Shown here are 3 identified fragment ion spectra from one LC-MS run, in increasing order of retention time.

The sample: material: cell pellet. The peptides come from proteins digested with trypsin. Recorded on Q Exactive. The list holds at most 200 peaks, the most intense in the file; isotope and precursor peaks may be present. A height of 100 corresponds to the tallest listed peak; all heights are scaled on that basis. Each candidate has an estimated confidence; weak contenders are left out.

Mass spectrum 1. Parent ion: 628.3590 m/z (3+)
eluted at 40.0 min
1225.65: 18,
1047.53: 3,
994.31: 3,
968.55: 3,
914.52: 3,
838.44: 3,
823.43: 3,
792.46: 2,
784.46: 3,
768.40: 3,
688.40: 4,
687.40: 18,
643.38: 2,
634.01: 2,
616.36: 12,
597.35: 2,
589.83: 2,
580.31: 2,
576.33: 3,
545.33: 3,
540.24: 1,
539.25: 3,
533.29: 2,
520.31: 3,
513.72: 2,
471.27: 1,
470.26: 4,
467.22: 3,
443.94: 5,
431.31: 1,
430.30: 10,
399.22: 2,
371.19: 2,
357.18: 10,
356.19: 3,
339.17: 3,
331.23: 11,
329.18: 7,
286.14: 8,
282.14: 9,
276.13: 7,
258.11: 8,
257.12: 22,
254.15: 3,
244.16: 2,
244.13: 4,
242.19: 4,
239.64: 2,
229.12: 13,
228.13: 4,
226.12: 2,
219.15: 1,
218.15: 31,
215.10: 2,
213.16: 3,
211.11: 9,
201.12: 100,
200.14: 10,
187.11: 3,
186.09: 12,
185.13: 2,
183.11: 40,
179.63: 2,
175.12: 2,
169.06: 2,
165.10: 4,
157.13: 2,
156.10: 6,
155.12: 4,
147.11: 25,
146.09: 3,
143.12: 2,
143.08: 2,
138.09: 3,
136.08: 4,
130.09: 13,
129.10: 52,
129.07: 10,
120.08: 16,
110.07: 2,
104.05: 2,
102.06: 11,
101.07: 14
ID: EVAGQLKDKNIAADVIAK
Match probability: 99%
Matched peaks: 147.11 (y1), 218.15 (y2), 331.23 (y3), 430.30 (y4), 545.33 (y5), 616.36 (y6), 687.40 (y7), 914.52 (y9), 643.38 (y12++), 792.46 (y15++), 229.12 (b2), 357.18 (b4), 129.10 (y1-H2O), 130.09 (y1-NH3), 200.14 (y2-H2O), 211.11 (b2-H2O), 282.14 (b3-H2O), 339.17 (b4-H2O), 467.22 (b5-H2O), 580.31 (b6-H2O), 823.43 (b8-H2O), 533.29 (b10-H2O++), 589.83 (b11-H2O++), 768.40 (b15-NH3++), 102.06 (a1), 201.12 (a2), 329.18 (a4), 129.07 (int AG), 143.08 (int AA), 157.13 (int IA-CO), 185.13 (int IA), 186.09 (int GQ), 187.11 (int DV-CO), 213.16 (int VI), 215.10 (int DV), 228.13 (int NI), 242.19 (int LK), 244.13 (int KD), 257.12 (int AGQ), 258.11 (int AAD), 286.14 (int ADV), 356.19 (int VAGQ), 371.19 (int IAAD), 399.22 (int ADVI), 101.07 (immonium Q), 219.15 (y2 isotope), 431.31 (y4 isotope)

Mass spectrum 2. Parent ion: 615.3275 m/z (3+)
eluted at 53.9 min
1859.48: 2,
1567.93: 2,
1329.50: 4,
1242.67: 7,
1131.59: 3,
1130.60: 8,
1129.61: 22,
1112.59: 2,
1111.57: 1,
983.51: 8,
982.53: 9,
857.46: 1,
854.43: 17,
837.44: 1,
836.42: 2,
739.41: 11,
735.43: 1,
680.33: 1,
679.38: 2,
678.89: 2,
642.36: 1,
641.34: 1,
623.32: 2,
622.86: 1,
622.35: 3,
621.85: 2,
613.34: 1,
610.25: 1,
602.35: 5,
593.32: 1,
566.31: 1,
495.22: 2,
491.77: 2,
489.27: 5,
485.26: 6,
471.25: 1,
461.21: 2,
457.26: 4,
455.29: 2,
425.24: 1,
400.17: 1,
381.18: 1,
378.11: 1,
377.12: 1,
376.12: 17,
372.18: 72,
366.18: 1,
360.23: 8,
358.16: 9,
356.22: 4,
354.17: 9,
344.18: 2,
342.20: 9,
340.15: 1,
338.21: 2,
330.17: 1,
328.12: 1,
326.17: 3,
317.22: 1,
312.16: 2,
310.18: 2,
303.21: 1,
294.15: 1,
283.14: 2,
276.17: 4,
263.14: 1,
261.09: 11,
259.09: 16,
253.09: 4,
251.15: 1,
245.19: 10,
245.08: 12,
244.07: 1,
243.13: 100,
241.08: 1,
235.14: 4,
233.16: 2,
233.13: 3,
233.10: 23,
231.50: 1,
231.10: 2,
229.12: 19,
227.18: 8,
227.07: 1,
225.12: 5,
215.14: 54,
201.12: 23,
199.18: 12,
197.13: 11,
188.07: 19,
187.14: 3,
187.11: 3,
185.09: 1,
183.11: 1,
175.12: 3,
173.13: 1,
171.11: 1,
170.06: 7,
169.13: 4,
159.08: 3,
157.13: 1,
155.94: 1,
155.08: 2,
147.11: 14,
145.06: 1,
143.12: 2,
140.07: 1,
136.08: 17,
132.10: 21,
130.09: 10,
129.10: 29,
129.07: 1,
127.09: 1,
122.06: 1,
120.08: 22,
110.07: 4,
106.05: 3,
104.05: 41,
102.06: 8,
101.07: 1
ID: MEDILLFKDHLEGGVK
Match probability: 99%
Matched peaks: 147.11 (y1), 303.21 (y3), 360.23 (y4), 489.27 (y5), 602.35 (y6), 739.41 (y7), 854.43 (y8), 982.53 (y9), 491.77 (y9++), 1129.61 (y10), 1242.67 (y11), 621.85 (y11++), 261.09 (b2), 376.12 (b3), 129.10 (y1-H2O), 130.09 (y1-NH3), 471.25 (y5-H2O), 836.42 (y8-H2O), 1111.57 (y10-H2O), 1112.59 (y10-NH3), 613.34 (y11-NH3++), 233.10 (a2), 340.15 (int EDI-H2O), 342.20 (int DIL), 358.16 (int EDI), 366.18 (int DHL), 455.29 (int DILL), 495.22 (int DHLE), 102.06 (immonium E), 104.05 (immonium M), 110.07 (immonium H), 120.08 (immonium F), 377.12 (b3 isotope)

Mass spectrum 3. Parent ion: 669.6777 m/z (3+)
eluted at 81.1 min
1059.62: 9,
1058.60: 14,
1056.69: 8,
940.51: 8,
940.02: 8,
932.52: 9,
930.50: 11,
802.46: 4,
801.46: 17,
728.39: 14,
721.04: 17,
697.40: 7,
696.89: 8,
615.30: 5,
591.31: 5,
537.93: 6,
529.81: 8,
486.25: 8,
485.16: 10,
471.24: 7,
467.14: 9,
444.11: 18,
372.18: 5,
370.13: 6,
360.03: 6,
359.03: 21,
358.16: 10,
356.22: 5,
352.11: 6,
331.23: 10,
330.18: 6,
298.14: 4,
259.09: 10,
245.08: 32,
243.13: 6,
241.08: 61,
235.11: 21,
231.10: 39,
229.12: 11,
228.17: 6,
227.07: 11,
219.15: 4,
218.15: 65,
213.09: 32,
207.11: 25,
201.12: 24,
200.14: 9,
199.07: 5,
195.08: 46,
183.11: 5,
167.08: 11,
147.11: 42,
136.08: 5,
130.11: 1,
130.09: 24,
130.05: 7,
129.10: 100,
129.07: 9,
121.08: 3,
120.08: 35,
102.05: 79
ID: EEEDLSFVKEVEELIAK
Match probability: 90%
Matched peaks: 147.11 (y1), 218.15 (y2), 331.23 (y3), 801.46 (y7), 930.50 (y8), 1058.60 (y9), 529.81 (y9++), 259.09 (b2), 129.10 (y1-H2O), 130.09 (y1-NH3), 200.14 (y2-H2O), 201.12 (y2-NH3), 241.08 (b2-H2O), 370.13 (b3-H2O), 485.16 (b4-H2O), 102.05 (a1), 231.10 (a2), 207.11 (int SF-CO), 227.07 (int ED-H2O), 228.17 (int VK), 229.12 (int DL), 235.11 (int SF), 243.13 (int EL), 245.08 (int ED), 358.16 (int EDL), 372.18 (int EEL), 471.24 (int VEEL), 486.25 (int KEVE), 120.08 (immonium F), 121.08 (immonium F isotope), 130.11 (y1-H2O isotope), 802.46 (y7 isotope)